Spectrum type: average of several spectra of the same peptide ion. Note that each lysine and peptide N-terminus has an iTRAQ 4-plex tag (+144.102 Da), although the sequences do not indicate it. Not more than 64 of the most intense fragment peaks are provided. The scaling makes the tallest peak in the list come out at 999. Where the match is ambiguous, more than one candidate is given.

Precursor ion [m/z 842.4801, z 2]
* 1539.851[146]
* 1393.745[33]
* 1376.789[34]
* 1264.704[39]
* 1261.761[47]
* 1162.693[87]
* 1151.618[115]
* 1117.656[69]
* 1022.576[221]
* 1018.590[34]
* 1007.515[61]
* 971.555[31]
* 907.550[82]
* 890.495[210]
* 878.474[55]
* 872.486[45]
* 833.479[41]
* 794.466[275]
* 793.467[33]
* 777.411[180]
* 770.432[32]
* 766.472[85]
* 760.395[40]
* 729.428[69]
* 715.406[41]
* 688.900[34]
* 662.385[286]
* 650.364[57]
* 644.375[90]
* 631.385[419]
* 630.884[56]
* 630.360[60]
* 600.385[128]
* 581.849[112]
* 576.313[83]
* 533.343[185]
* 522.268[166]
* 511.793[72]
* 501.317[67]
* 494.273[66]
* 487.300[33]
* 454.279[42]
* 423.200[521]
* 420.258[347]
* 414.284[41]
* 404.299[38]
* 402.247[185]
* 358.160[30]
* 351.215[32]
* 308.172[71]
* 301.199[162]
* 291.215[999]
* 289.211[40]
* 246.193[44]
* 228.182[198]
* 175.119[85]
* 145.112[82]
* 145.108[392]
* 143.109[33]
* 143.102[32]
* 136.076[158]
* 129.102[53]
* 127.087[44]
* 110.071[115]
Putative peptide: YDVKLDEIEK
How sure: near certain
Monoisotopic mass: 1682.9456 Da; Matched intensity: 78%; Order not fixed by the main ion series: none
Labelled peaks:
imm Y 136.076
tag ion 145.108
y1 291.215
b1 308.172
int. LDE 358.160
y2-H2O 402.247
y2 420.258
b2 423.200
b5++ 454.279
int. DVK 487.300
a3 494.273
int. KLD 501.317
b6++ 511.793
b3 522.268
y3 533.343
b7++ 576.313
y7++ 581.849
int. DVKL 600.385
int. KLDE 630.360
y8++ 631.385
y4-H2O 644.375
y4 662.385
y9++ 688.900
a4 766.472
y5 777.411
b4 794.466
parent-H2O++ 833.479
y6-H2O 872.486
y6 890.495
b5 907.550
b6 1022.576
b7 1151.618
y7 1162.693
y8 1261.761
b8 1264.704
y9 1376.789
b9 1393.745

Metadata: Species sampled: Plasmodium falciparum. The method of fragmentation was HCD.